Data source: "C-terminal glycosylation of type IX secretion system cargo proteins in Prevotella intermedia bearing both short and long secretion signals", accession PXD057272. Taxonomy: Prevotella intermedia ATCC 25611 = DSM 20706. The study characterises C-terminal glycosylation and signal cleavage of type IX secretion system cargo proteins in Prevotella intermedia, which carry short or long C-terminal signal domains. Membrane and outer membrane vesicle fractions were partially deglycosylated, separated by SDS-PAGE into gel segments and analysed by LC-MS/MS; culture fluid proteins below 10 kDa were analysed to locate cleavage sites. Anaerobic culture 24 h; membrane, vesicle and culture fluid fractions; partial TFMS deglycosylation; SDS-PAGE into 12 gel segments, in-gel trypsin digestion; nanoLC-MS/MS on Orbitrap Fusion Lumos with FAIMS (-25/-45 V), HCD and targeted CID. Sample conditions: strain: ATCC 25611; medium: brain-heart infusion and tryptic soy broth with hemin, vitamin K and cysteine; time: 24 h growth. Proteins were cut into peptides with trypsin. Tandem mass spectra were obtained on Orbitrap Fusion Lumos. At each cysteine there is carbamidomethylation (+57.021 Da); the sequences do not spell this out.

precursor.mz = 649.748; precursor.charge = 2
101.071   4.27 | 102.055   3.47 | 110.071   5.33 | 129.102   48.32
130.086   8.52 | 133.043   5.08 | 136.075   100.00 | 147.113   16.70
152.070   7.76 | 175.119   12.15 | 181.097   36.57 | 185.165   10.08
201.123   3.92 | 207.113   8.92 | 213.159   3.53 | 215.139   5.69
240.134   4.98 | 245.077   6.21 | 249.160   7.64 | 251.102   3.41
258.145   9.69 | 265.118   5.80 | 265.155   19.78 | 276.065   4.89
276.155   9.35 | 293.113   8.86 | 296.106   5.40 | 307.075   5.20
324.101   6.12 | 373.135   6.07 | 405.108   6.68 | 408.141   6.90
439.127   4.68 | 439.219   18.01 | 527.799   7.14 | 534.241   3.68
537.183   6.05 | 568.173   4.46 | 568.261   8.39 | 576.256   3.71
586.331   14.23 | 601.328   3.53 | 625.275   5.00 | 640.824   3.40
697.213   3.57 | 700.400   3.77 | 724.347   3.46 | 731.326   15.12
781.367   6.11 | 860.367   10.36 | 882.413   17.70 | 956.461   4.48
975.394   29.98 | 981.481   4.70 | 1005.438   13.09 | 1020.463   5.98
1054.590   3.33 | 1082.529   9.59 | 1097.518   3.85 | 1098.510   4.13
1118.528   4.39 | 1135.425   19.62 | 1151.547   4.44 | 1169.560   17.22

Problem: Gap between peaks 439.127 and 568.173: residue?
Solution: Observed difference: 129.046. Matching residue: glutamate (E). Residue mass: 129.043.

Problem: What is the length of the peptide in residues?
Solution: Number of residues: 9.

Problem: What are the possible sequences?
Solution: YCDEYEYEK (99%)

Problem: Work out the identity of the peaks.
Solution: y1 at 147.11, y2 at 276.16, y3 at 439.22, y4 at 568.26, y5 at 731.33, y6 at 860.37, y7 at 975.39, y8 at 1135.43, b2 at 324.10, b3 at 439.13, b4 at 568.17, y1-H2O at 129.10, y1-NH3 at 130.09, y2-H2O at 258.15, a2 at 296.11, int DE at 245.08, int EY-CO at 265.12, int CD at 276.07, int EY at 293.11, int CDE at 405.11, int DEY at 408.14, int DEYE at 537.18, Imm-E at 102.06, Imm-C(cam) at 133.04, Imm-Y at 136.08